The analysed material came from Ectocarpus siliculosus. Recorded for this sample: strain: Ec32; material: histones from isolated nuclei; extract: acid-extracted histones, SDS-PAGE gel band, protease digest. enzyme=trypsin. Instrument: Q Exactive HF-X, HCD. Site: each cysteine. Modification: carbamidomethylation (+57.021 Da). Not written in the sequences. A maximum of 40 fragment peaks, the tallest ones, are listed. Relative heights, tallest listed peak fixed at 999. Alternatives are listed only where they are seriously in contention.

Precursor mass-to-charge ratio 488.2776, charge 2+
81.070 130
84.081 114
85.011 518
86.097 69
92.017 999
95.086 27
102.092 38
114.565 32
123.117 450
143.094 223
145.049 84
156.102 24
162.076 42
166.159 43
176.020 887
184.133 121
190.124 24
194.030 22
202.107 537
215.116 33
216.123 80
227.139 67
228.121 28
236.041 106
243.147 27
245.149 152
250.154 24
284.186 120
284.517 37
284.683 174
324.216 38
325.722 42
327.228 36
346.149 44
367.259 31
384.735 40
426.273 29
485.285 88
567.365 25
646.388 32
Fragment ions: 86.097 [imm L/I]; 646.388 [y6]
Candidates, best first:
#1 [+42.0106]-SSLTAISVR - toss-up
Measured neutral mass: 974.541 Da